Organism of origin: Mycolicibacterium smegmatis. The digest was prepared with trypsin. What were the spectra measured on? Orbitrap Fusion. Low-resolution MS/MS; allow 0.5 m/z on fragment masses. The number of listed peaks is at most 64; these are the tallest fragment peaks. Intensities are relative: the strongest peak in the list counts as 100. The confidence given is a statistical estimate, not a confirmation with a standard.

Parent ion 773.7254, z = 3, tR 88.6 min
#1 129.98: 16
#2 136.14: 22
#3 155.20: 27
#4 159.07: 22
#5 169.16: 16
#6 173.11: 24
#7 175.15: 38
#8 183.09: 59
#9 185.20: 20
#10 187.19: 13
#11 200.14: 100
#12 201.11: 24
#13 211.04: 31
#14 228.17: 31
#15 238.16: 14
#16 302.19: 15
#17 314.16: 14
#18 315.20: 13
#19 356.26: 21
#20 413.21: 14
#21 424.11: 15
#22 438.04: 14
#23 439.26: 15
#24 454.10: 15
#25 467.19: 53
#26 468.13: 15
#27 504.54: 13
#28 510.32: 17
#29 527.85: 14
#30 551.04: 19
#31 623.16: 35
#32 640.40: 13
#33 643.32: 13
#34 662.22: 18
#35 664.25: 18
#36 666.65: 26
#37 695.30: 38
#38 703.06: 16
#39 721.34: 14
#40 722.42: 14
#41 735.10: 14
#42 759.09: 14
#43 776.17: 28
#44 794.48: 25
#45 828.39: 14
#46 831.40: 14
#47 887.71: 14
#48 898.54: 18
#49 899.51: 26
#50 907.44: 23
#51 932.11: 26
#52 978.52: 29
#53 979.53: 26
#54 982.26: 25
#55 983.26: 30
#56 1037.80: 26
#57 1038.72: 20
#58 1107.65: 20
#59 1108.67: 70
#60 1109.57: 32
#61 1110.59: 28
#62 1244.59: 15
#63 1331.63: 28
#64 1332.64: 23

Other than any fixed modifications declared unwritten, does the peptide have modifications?
No, none.

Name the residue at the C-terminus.
Arginine, R.

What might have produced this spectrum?
NLQTAEIFASHEALVLDYER
Conf.: 99%

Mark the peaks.
136.14: immonium Y
175.15: y1+
200.14: a2+
211.04: b2-NH3+
228.17: b2+
356.26: b3+
439.26: b4-H2O+
467.19: y3+
468.13: y3+ iso1
510.32: b5-H2O+
623.16: y10++
666.65: y11++
695.30: y5+
794.48: y6+
899.51: b8-H2O+
907.44: y7+
932.11: y16++
978.52: y8+
1107.65: y9+
1244.59: y10+
1331.63: y11+
1332.64: y11+ iso1